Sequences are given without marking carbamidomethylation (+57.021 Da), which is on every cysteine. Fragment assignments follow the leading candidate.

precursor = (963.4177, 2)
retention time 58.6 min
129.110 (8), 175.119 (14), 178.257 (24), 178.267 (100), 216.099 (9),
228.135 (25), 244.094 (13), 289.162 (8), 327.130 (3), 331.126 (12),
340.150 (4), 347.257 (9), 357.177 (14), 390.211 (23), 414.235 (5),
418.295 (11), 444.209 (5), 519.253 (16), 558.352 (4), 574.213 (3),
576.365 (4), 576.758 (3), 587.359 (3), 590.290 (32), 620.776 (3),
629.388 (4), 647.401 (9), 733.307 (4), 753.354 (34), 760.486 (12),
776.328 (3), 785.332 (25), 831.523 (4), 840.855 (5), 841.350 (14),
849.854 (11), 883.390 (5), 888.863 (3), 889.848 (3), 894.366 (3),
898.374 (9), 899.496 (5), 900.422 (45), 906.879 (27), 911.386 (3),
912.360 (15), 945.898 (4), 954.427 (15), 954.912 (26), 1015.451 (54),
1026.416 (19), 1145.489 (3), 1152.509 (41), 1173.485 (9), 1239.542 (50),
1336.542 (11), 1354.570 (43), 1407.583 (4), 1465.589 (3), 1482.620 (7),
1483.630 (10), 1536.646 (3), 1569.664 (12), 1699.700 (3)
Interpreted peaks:
- y1, 175.119
- int(SQ), 216.099
- b2, 228.135
- int(NE), 244.094
- y2, 289.162
- int(NES), 331.126
- b3-NH3, 340.150
- b3, 357.177
- y3, 390.211
- b4, 444.209
- y4, 519.253
- y9++, 576.758
- y5, 590.290
- y12-NH3++, 733.307
- y6, 753.354
- y13-H2O++, 776.328
- y13++, 785.332
- y14-H2O++, 840.855
- y14++, 849.854
- y7-NH3, 883.390
- b8-NH3, 894.366
- y7, 900.422
- y15++, 906.879
- b8, 911.386
- p-NH3++, 954.912
- y8, 1015.451
- b9, 1026.416
- a10, 1145.489
- y9, 1152.509
- b10, 1173.485
- y10, 1239.542
- b11, 1336.542
- y11, 1354.570
- b12, 1407.583
- y12-NH3, 1465.589
- y12, 1482.620
- y12 13C, 1483.630
- y13, 1569.664
What it could be: {"INESQDSHDFYAETNR": "99%"}
Modified residues: none | Molecular formula: C80H116N24O32 | Calculated mass: 1924.8187 Da | Mass error: +1.1 ppm | Bonds covered: 15 of 15 | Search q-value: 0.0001 | From protein: Beta-D-galactosidase protein (lacZ2, Q2K3X6) | Protein's organism: Rhizobium etli

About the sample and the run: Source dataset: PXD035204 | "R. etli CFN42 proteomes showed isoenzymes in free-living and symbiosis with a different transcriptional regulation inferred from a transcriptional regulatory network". Derived from Rhizobium etli CFN 42. Experimental condition: strain: CFN42; material: free-living cells; setting: free-living culture; time: 6 h growth; medium: minimal medium with ammonium chloride and succinate. Proteolysis: trypsin. The fragmentation method was HCD, and the measurements were made on LTQ.